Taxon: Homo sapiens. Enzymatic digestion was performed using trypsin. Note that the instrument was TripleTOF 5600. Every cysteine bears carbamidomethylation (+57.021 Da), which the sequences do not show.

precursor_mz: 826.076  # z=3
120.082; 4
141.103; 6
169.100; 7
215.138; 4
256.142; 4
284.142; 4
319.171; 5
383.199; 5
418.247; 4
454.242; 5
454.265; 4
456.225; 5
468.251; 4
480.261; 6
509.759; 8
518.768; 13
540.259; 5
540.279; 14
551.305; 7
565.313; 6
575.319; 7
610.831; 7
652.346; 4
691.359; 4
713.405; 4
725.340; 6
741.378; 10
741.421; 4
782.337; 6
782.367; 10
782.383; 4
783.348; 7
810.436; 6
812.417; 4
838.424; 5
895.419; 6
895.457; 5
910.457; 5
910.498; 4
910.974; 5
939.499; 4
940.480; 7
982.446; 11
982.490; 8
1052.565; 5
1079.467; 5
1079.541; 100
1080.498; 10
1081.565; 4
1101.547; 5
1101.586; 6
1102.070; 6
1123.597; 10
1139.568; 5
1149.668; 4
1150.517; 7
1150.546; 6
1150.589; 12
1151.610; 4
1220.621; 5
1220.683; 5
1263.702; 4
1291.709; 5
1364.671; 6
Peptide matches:
  [Acetyl]-APPWVPAM[Oxidation]GFTLAPSLGCFVGSR	good
PTMs: acetylation on the N-terminus and oxidation on M8
Elemental formula: C114H170N28O30S2
Theoretical neutral mass: 2475.2079 Da
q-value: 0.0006
Species: Homo sapiens
Stretches of unproven order: A1-L12, G21-R23
Annotation:
120.082; 4 F immonium
141.103; 6 unassigned
169.100; 7 unassigned
215.138; 4 unassigned
256.142; 4 unassigned
284.142; 4 unassigned
319.171; 5 y3
383.199; 5 unassigned
418.247; 4 y4
454.242; 5 unassigned
454.265; 4 unassigned
456.225; 5 unassigned
468.251; 4 unassigned
480.261; 6 internal PPWV
509.759; 8 unassigned
518.768; 13 unassigned
540.259; 5 y10 2+
540.279; 14 unassigned
551.305; 7 internal PWVPA
565.313; 6 y5
575.319; 7 unassigned
610.831; 7 unassigned
652.346; 4 unassigned
691.359; 4 unassigned
713.405; 4 unassigned
725.340; 6 y6
741.378; 10 unassigned
741.421; 4 unassigned
782.337; 6 unassigned
782.367; 10 y7
782.383; 4 unassigned
783.348; 7 unassigned
810.436; 6 unassigned
812.417; 4 unassigned
838.424; 5 unassigned
895.419; 6 unassigned
895.457; 5 y8
910.457; 5 unassigned
910.498; 4 unassigned
910.974; 5 unassigned
939.499; 4 unassigned
940.480; 7 unassigned
982.446; 11 unassigned
982.490; 8 y9
1052.565; 5 unassigned
1079.467; 5 unassigned
1079.541; 100 y10
1080.498; 10 unassigned
1081.565; 4 unassigned
1101.547; 5 unassigned
1101.586; 6 unassigned
1102.070; 6 unassigned
1123.597; 10 unassigned
1139.568; 5 unassigned
1149.668; 4 unassigned
1150.517; 7 unassigned
1150.546; 6 y11
1150.589; 12 unassigned
1151.610; 4 unassigned
1220.621; 5 unassigned
1220.683; 5 unassigned
1263.702; 4 unassigned
1291.709; 5 unassigned
1364.671; 6 unassigned